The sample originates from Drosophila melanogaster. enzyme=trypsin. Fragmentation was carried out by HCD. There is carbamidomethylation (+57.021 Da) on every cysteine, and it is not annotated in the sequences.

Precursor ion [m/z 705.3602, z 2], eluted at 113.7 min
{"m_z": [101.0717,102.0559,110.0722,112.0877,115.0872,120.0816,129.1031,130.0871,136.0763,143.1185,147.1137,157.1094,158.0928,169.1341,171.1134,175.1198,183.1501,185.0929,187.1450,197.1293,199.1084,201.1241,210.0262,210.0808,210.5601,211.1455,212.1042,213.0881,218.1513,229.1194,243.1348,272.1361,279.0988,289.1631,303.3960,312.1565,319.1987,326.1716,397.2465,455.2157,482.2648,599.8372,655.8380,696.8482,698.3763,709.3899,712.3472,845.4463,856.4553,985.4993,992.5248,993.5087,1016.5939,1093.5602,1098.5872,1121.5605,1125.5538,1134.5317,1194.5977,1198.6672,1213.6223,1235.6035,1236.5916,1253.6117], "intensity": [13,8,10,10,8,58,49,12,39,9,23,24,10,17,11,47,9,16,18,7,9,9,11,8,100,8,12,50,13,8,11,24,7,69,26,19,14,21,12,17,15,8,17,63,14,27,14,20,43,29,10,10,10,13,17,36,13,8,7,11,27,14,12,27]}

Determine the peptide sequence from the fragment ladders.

The precursor at m/z 705.3602 with charge 2+ has a neutral mass of 1408.706 Da.

Beginning at water plus a proton (19.018), read the y ions from the C-terminus:
y1 175.1198: +156.1020 = R
y2 289.1631: +114.0433 = N
y 712.3472: +423.1841 = unidentified residues
y 1125.5538: +413.2066 = unidentified residues
y 1253.6117: +128.0579 = Q
Beyond the last y ion, up to the whole peptide (MH+): 156.10 = R

b series, N-terminal residue first, counted from a proton (1.007):
b 698.3763: +697.3690 = unidentified residues
b 845.4463: +147.0700 = F
b 992.5248: +147.0785 = F
b 1121.5605: +129.0357 = E
b 1235.6035: +114.0430 = N
The whole peptide (MH+ - H2O) lies 156.10 above the last b ion, matching R

Putting the steps together: RQ[413.2066 Da]FFENR. This is not a full sequence.

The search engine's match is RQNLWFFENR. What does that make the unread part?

413.2066 Da is NLW, whose residues add up to 413.206.
Whole peptide: calculated 1408.700 Da, measured 1408.706.

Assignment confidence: 0.99
Assigned peaks: {"Imm-Q": 101.0717, "Imm-E": 102.0559, "Imm-R-NH3": 112.0877, "Imm-F": 120.0816, "y(1)-H2O": 157.1094, "y(1)-NH3": 158.0928, "y(1)": 175.1198, "y(2)-NH3": 272.1361, "y(2)": 289.1631, "p-NH3^2": 696.8482, "b(5)": 698.3763, "y(5)": 712.3472, "b(6)": 845.4463, "b(7)": 992.5248, "y(7)-H2O": 993.5087, "a(8)": 1093.5602, "b(8)": 1121.5605, "y(8)": 1125.5538, "b(9)": 1235.6035, "y(9)-NH3": 1236.5916, "y(9)": 1253.6117}
Apparently also in the isolation window: VPDLEFGGIYTAK (2+), giving y(1) 147.1137, b(2) 197.1293, y(2) 218.1513, b(3) 312.1565, y(3) 319.1987, y(4) 482.2648, y(7) 709.3899, y(8) 856.4553, y(9) 985.4993, y(10) 1098.5872, y(11) 1213.6223